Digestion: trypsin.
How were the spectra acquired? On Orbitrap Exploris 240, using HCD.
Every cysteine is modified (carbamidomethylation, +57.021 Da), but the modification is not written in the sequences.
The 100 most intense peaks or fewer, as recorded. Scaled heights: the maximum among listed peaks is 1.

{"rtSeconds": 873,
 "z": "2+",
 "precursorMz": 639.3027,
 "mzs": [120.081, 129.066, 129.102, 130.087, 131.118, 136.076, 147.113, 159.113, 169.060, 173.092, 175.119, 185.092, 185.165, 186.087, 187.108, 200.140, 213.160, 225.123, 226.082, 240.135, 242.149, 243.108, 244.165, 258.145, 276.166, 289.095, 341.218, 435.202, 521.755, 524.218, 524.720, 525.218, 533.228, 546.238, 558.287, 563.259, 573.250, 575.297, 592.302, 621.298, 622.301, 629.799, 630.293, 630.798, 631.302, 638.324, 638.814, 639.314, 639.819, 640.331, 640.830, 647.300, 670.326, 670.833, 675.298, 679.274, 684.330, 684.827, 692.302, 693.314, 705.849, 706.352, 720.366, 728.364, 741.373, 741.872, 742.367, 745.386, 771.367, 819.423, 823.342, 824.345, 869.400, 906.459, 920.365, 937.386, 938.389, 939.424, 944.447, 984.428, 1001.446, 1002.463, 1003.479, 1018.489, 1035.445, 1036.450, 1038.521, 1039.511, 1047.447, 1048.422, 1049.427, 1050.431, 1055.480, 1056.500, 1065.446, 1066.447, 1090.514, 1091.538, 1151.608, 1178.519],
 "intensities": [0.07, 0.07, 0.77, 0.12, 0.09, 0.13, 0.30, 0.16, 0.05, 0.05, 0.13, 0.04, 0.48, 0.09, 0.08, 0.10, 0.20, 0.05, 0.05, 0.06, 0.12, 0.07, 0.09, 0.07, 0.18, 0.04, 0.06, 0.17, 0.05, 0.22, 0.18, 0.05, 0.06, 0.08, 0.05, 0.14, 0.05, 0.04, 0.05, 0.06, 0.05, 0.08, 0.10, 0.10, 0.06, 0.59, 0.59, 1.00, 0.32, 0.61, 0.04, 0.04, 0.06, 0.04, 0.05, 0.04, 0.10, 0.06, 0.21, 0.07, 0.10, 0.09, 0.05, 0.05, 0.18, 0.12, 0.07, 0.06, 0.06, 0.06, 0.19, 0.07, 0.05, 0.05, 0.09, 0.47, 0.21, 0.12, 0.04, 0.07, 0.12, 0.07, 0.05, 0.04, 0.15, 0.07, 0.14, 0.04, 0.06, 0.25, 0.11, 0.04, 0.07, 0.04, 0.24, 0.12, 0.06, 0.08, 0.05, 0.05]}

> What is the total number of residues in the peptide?
It contains 10 residues.

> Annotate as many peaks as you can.
  129.102 y1-H2O
  130.087 y1-NH3
  147.113 y1
  185.165 a2
  213.160 b2
  242.149 internal LQ
  243.108 internal QN
  258.145 y2-NH3
  289.095 internal QC
  341.218 b3
  435.202 y3
  524.218 y8-H2O++
  524.720 y8-H2O++ isotope
  525.218 y8-H2O++ 2nd isotope
  533.228 y8++
  546.238 y4-NH3
  563.259 y4
  630.293 parent-H2O++
  630.798 parent-H2O++ isotope
  631.302 parent-H2O++ 2nd isotope
  692.302 y5
  823.342 y6
  824.345 y6 isotope
  920.365 y7-NH3
  937.386 y7
  938.389 y7 isotope
  1048.422 y8-NH3
  1049.427 y8-NH3 isotope
  1050.431 y8-NH3 2nd isotope
  1065.446 y8
  1066.447 y8 isotope
  1178.519 y9

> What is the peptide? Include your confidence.
VLQNMEQCQK (confidence 99%)